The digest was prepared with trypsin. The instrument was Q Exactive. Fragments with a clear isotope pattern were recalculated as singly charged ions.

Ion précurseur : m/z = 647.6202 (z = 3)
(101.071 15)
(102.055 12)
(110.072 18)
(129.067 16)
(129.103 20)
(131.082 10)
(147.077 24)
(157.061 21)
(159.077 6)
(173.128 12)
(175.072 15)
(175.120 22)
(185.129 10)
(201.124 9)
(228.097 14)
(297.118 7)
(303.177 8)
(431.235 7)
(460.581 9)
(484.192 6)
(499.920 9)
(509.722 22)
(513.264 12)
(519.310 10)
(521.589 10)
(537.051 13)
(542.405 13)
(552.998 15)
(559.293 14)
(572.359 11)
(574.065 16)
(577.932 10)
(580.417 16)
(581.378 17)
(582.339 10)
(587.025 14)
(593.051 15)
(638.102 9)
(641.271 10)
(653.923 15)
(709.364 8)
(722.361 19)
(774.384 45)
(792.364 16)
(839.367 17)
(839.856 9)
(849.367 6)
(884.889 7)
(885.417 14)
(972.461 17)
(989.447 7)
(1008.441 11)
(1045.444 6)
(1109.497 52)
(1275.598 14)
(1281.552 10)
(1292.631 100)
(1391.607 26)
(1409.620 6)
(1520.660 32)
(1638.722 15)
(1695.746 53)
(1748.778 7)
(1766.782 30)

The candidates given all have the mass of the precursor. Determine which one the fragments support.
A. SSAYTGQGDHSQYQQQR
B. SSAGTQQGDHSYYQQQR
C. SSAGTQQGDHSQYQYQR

Pick B, SSAGTQQGDHSYYQQQR. b and y ions with a match: 8 for A, 14 for B and 11 for C.

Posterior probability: 0.99
Explained peaks: 101.071 Imm-Q, 110.072 Imm-H, 129.067 int(AG), 131.082 int(SA-CO), 147.077 a2, 157.061 b2-H2O, 159.077 int(SA), 175.072 b2, 175.120 y1, 228.097 b3-H2O, 303.177 y2, 431.235 y3, 559.293 y4, 722.361 y5, 839.367 y14-H2O++, 839.856 y14-NH3++, 885.417 y6, 972.461 y7, 1109.497 y8, 1281.552 y10, 1391.607 y11-H2O, 1409.620 y11, 1520.660 y12-NH3, 1638.722 y13, 1695.746 y14, 1748.778 y15-H2O, 1766.782 y15